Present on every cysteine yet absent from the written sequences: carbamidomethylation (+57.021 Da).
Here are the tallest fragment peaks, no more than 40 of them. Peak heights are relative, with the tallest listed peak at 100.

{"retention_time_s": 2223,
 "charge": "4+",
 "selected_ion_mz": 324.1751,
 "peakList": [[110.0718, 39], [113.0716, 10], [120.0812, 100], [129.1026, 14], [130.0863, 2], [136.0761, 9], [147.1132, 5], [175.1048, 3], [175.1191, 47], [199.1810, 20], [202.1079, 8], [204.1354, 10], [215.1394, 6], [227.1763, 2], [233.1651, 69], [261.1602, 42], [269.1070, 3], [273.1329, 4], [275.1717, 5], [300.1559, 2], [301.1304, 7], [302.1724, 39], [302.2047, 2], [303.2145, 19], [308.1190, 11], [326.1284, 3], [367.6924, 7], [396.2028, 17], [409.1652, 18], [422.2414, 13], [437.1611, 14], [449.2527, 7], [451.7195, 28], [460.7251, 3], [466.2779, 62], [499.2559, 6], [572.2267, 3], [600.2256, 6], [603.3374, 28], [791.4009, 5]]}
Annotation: 110.0718 [Imm-H], 120.0812 [Imm-F], 136.0761 [Imm-Y], 175.1191 [y1], 233.1651 [a2], 261.1602 [b2], 269.1070 [int MH], 273.1329 [int HY-CO], 300.1559 [int LEG], 301.1304 [int HY], 302.1724 [y4^2], 303.2145 [y2], 326.1284 [int GMH], 367.6924 [y5^2], 396.2028 [y6^2], 449.2527 [y3-NH3], 451.7195 [y7-H2O^2], 460.7251 [y7^2], 466.2779 [y3], 603.3374 [y4], 791.4009 [y6]
Proposed peptide: LFLEGMHYKR, near certain
Modified residues: none; Molecular formula: C60H92N16O14S; Monoisotopic mass: 1292.6700 Da; Matched intensity: 77%; Protein: Rab5 GDP/GTP exchange factor (RABGEF1, Q9UJ41); Protein's organism: Homo sapiens

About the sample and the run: Organism: Homo sapiens. Proteolysis was carried out with trypsin. MS2 fragmentation method: HCD.